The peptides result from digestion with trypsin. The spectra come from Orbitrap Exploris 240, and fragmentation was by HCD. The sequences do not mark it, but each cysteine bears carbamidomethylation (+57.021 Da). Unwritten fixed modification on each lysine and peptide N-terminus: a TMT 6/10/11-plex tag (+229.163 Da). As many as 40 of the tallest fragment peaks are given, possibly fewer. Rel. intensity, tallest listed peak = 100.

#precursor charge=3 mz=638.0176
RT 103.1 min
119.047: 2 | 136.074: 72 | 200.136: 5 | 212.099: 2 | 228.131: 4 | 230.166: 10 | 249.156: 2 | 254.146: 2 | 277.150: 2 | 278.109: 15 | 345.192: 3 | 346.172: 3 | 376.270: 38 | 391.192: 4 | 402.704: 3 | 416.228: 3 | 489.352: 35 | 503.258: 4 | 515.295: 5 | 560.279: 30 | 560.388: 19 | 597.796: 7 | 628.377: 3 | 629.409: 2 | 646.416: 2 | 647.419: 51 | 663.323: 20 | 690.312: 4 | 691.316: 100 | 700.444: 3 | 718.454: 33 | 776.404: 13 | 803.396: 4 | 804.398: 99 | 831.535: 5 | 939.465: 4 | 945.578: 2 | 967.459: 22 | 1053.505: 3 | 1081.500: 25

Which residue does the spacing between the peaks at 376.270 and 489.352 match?
That is a gap of 113.082, so it matches leucine or isoleucine (L/I) (residue mass 113.084).

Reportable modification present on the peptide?
No, none to report.

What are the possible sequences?
  DASGMLYNLASAIK (0.99)

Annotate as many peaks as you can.
imm. Y = 136.074; internal-NL-28 = 200.136; internal-NL = 228.131; cleaved tag = 230.166; internal-LY-28 = 249.156; internal-LY = 277.150; internal-YN = 278.109; b1 = 345.192; y1 = 376.270; internal-LYN = 391.192; b2 = 416.228; y2 = 489.352; b3 = 503.258; b4 = 560.279; y3 = 560.388; y4-18 = 629.409; y4 = 647.419; a5 = 663.323; b5 = 691.316; y5-18 = 700.444; y5 = 718.454; a6 = 776.404; b6 = 804.398; y6 = 831.535; a7 = 939.465; y7 = 945.578; b7 = 967.459; a8 = 1053.505; b8 = 1081.500

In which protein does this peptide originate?
Serine/threonine-protein kinase DCLK1 (Dclk1, Q9JLM8), residues 503 to 516.